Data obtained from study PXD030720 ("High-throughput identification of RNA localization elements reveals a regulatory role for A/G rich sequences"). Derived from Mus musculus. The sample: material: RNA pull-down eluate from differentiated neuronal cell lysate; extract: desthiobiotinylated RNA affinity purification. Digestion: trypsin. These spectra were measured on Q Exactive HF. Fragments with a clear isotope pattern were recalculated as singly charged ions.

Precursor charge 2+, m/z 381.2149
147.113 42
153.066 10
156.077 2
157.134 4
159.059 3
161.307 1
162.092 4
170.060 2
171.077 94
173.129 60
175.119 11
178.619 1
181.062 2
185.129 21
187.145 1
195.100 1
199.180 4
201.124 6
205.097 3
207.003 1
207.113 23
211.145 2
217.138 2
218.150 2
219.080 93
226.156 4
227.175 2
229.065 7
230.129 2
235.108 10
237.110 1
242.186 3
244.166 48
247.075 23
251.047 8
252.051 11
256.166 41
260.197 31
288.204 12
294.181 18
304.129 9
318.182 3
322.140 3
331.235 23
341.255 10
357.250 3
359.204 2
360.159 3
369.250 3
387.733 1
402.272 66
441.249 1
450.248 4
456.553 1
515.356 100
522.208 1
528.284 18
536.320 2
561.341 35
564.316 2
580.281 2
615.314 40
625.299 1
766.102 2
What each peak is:
y1 +K	147.113
y2 +L	260.197
y3 +A	331.235
y4 +A	402.272
y5 +L	515.356
b2 +DM	247.075
b3 +L	360.159
b6 +AAL	615.314
y2-H2O	242.186
b2-H2O	229.065
a2	219.080
int(LA-CO)	157.134
int(LA)	185.129
int(LAA)	256.166
int(LAAL)	369.250
Match: DMLAALK [98%]
Molecular formula: C33H60N8O10S | Theoretical neutral mass: 760.4153 Da | Error: -0.1 ppm | From protein: FERM domain-containing protein 4A (Frmd4a, Q8BIE6) | Position in protein: 371-377 | Taxon: Mus musculus